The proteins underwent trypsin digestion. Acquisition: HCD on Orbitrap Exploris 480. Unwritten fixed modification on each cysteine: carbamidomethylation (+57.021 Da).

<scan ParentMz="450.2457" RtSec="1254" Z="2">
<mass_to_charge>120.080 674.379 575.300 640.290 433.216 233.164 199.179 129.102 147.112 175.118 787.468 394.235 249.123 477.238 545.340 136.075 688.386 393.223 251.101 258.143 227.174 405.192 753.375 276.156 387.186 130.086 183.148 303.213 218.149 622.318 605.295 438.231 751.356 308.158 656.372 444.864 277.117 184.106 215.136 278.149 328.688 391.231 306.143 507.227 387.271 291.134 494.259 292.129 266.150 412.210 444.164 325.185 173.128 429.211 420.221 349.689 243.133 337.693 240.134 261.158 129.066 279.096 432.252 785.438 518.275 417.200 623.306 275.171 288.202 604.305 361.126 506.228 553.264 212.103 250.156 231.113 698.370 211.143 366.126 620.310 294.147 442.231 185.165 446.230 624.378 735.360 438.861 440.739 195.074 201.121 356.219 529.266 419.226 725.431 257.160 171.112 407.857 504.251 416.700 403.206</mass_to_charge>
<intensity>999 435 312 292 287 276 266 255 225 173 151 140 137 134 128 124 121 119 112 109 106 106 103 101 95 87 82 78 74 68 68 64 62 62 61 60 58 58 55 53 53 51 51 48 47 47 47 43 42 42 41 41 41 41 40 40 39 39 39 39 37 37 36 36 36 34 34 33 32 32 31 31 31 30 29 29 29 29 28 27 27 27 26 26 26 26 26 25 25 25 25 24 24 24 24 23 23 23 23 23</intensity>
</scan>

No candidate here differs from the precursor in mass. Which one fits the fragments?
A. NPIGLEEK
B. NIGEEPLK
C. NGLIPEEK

The answer is A, NPIGLEEK. How many b and y ions match? 11 for A, 5 for B and 6 for C.

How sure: 99%
Peaks accounted for: 129.102 -> y1-H2O; 130.086 -> y1-NH3; 147.112 -> y1; 184.106 -> a2; 195.074 -> b2-NH3; 212.103 -> b2; 258.143 -> y2-H2O; 276.156 -> y2; 308.158 -> b3-NH3; 325.185 -> b3; 387.186 -> y3-H2O; 393.223 -> y7++; 405.192 -> y3; 518.275 -> y4; 575.300 -> y5; 688.386 -> y6; 735.360 -> b7-H2O; 753.375 -> b7; 785.438 -> y7